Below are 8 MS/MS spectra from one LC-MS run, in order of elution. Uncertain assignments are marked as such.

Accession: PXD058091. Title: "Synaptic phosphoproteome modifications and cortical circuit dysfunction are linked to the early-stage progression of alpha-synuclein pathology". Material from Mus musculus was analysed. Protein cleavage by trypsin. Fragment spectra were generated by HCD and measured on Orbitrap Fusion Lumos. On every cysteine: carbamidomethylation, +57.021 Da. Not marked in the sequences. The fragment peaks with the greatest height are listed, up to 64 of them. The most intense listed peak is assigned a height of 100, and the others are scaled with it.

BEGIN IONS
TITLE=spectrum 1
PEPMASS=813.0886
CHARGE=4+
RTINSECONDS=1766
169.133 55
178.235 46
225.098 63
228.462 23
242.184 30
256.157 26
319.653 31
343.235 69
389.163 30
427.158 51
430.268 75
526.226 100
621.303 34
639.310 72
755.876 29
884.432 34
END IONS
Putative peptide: HSSDVLKEESEDDQNHS[Phospho]DEDNTEVSPVK
Certainty: 0.20
Other candidates: HSSDVLKEES[Phospho]EDDQNHSDEDNTEVSPVK [0.20]; HSSDVLKEESEDDQNHSDEDNT[Phospho]EVSPVK [0.15]
Neutral mass: 3248.325 Da
Peak assignments (first sequence): 343.235 = y3; 430.268 = y4; 225.098 = b2; 427.158 = b4; 526.226 = b5; 639.310 = b6; 621.303 = b6-18

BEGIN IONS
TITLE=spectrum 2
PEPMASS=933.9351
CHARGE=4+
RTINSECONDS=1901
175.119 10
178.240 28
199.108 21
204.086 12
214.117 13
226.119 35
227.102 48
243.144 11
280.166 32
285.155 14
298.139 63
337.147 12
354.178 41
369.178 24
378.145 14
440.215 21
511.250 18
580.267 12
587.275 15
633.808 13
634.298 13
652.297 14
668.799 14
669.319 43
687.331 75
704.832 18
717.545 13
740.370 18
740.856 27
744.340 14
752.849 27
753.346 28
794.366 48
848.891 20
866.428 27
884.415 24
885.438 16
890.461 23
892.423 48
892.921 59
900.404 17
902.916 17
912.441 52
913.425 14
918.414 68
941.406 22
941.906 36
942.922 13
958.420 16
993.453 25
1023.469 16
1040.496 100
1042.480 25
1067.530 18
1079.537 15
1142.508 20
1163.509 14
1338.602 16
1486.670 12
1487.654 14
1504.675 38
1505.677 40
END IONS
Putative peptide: KAQEETPQQPEAAAAVTTPVT[Phospho]PAGHSHPETNSNEK
Certainty: 0.90
Elemental formula: C153H243N46O61P
Species: Mus musculus
Neutral mass: 3731.711 Da
Peak assignments: 918.414 = y8; 1142.508 = y10; 668.799 = y12^2+; 1504.675 = y14; 752.849 = y14^2+; 941.406 = y17^2+; 687.331 = b6; 912.441 = b8; 1040.496 = b9; 633.808 = b11^2+; 669.319 = b12^2+; 704.832 = b13^2+; 740.370 = b14^2+; 900.404 = y8-18; 1486.670 = y14-18; 1487.654 = y14-17; 744.340 = y14-17^2+; 794.366 = y15-98^2+; 892.423 = y17-98^2+; 993.453 = y19-98^2+; 1338.602 = y26-17^2+; 440.215 = b4-17; 1023.469 = b9-17; 199.108 = int. TP; 214.117 = int. AAA; 226.119 = int. PQ; 227.102 = int. PE; 285.155 = int. AAAA; 298.139 = int. PEA; 354.178 = int. PQQ; 369.178 = int. PEAA; 378.145 = int. PVT[Phospho]; 511.250 = int. PEAAAA; 753.346 = y14^2+ M+1; 892.921 = y17-98^2+ M+1; 941.906 = y17^2+ M+1; 1505.677 = y14 M+1

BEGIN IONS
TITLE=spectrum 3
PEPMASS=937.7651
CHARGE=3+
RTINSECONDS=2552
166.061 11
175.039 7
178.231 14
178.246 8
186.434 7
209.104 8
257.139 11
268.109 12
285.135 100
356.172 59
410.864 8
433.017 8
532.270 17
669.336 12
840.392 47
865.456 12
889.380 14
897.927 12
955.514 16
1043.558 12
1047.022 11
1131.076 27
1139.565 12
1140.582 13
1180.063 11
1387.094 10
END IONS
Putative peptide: FHAPALGPEPAART[Phospho]PEGS[Phospho]PVHGSGPSK
Certainty: 0.60
Neutral mass: 2810.273 Da
Peak assignments: 532.270 = y6; 669.336 = y7; 865.456 = y9; 285.135 = b2; 356.172 = b3; 889.380 = y17-17^2+; 257.139 = a2; 209.104 = int. HA

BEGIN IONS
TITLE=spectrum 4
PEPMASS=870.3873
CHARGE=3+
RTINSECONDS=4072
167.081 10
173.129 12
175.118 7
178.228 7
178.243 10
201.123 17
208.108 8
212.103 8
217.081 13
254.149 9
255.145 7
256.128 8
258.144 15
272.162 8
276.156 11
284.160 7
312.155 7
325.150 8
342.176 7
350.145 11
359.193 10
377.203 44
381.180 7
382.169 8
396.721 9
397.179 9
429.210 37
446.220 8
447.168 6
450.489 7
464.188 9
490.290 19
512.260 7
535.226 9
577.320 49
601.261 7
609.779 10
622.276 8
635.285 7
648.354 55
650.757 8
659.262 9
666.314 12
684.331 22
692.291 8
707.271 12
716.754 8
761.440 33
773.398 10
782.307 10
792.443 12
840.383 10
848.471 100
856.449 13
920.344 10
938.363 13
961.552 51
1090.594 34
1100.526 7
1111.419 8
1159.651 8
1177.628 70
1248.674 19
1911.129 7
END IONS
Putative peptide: SSKGS[Phospho]PTGSS[Phospho]PNNASELSLASLTEK
Certainty: 0.55
Other candidates: SS[Phospho]KGSPTGSS[Phospho]PNNASELSLASLTEK [0.15]; SSKGS[Phospho]PTGS[Phospho]SPNNASELSLASLTEK [0.15]; S[Phospho]SKGSPTGSS[Phospho]PNNASELSLASLTEK [0.10]
Species: Mus musculus
Neutral mass: 2608.140 Da
Peak assignments (first sequence): 276.156 = y2; 377.203 = y3; 490.290 = y4; 577.320 = y5; 648.354 = y6; 761.440 = y7; 848.471 = y8; 961.552 = y9; 1090.594 = y10; 1177.628 = y11; 1248.674 = y12; 782.307 = b8; 716.754 = b14^2+; 258.144 = y2-18; 359.193 = y3-18; 342.176 = b4-18; 429.210 = b5-98; 707.271 = b7-18; 684.331 = b8-98; 938.363 = b10-98; 173.129 = int. LS-28; 201.123 = int. LS; 212.103 = int. PN; 217.081 = int. SE; 254.149 = int. SLA-18; 256.128 = int. PTG; 272.162 = int. SLA; 397.179 = int. PNNA

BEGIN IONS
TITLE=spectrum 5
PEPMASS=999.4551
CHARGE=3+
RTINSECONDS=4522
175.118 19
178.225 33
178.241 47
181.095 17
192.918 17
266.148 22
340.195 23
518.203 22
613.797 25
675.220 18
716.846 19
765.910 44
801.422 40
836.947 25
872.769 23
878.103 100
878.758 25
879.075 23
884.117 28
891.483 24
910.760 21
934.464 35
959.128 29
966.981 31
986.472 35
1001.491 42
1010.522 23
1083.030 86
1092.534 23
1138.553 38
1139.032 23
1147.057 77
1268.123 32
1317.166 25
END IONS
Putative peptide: S[Phospho]VPGGKQYS[Phospho]MEAAPAAPFRPSQGFLSR
Certainty: 0.90
Elemental formula: C126H196N36O43P2S
Species: Mus musculus
Neutral mass: 2995.343 Da
Peak assignments: 175.118 = y1; 765.910 = y14^2+; 801.422 = y15^2+; 836.947 = y16^2+; 966.981 = y18^2+; 910.760 = y25^3+; 1001.491 = y19-98^2+; 1083.030 = y20-98^2+; 1147.057 = y21-98^2+; 1268.123 = y24-98^2+; 266.148 = b3-98; 340.195 = int. PGGK

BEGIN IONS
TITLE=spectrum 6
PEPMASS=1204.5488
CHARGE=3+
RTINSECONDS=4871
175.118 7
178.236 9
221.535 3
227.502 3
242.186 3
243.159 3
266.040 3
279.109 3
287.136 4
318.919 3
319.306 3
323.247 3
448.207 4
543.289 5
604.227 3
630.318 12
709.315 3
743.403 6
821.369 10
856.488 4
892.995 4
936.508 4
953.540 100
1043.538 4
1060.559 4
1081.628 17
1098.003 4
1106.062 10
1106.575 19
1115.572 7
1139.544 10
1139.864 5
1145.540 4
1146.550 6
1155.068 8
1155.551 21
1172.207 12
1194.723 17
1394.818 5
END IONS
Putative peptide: IS[Phospho]ENYSDKS[Phospho]DVENADESSSSILKPLISPAAER
Certainty: 0.15
Other candidates: IS[Phospho]ENYS[Phospho]DKSDVENADESSSSILKPLISPAAER [0.10]; ISENYS[Phospho]DKS[Phospho]DVENADESSSSILKPLISPAAER [0.10]; IS[Phospho]ENY[Phospho]SDKSDVENADESSSSILKPLISPAAER [0.05]
Neutral mass: 3610.625 Da
Peak assignments (first sequence): 175.118 = y1; 543.289 = y5; 630.318 = y6; 743.403 = y7; 856.488 = y8; 953.540 = y9; 1081.628 = y10; 1194.723 = y11; 1394.818 = y13; 892.995 = y17^2+; 287.136 = y2-17; 936.508 = y9-17; 242.186 = int. LK

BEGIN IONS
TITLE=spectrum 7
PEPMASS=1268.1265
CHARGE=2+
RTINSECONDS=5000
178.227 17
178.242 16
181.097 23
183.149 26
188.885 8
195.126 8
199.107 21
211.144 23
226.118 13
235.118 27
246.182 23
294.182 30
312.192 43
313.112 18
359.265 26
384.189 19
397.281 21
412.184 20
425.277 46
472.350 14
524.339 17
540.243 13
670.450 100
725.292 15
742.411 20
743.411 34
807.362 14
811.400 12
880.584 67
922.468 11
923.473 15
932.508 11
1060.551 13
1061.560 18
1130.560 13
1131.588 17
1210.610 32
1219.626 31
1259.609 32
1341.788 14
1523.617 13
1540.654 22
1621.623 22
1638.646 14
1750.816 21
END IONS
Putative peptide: QSNVEDS[Phospho]PEKTCSIPIPTIIVK
Certainty: 0.70
Other candidates: QSNVEDSPEKTCS[Phospho]IPIPTIIVK [0.10]; QSNVEDSPEKT[Phospho]CSIPIPTIIVK [0.05]
Species: Mus musculus
Neutral mass: 2534.238 Da
Peak assignments (first sequence): 246.182 = y2; 359.265 = y3; 472.350 = y4; 670.450 = y6; 880.584 = y8; 1341.788 = y12; 923.473 = y16-17^2+; 313.112 = b3-17; 412.184 = b4-17; 540.243 = b5-18; 1638.646 = b14-17; 1259.609 = parent-17^2+; 294.182 = int. IPT-18; 312.192 = int. IPT; 425.277 = int. IPTI

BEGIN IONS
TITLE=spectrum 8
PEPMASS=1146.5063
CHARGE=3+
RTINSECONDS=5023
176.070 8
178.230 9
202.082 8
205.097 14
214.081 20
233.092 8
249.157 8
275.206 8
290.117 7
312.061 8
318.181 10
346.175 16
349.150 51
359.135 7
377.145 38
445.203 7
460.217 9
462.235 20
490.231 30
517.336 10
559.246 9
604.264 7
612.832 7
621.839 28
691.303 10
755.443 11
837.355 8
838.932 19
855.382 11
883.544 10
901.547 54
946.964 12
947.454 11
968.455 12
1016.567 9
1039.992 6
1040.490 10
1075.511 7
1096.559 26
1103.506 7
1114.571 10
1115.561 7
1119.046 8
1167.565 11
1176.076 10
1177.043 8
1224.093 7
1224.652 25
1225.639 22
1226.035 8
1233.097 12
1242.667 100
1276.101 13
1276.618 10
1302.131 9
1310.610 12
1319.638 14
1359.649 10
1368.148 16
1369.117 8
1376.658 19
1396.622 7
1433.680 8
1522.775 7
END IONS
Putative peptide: SGS[Phospho]YLNSSINSAWSEHS[Phospho]LDPEDIRDELKK
Certainty: 0.60
Other candidates: S[Phospho]GSYLNSSINSAWSEHS[Phospho]LDPEDIRDELKK [0.30]
Species: Mus musculus
Neutral mass: 3436.497 Da
Peak assignments (first sequence): 275.206 = y2; 517.336 = y4; 901.547 = y7; 1016.567 = y8; 1242.667 = y10; 621.839 = y10^2+; 312.061 = b3; 883.544 = y7-18; 1224.652 = y10-18; 1225.639 = y10-17; 612.832 = y10-18^2+; 838.932 = y14-98^2+; 946.964 = y16-98^2+; 1039.992 = y17-98^2+; 1075.511 = y18-98^2+; 1119.046 = y19-98^2+; 1176.076 = y20-98^2+; 1276.101 = y22-98^2+; 1319.638 = y23-98^2+; 1359.649 = y23-18^2+; 1376.658 = y24-98^2+; 214.081 = b3-98; 377.145 = b4-98; 490.231 = b5-98; 604.264 = b6-98; 691.303 = b7-98; 202.082 = int. NS; 1040.490 = y17-98^2+ M+1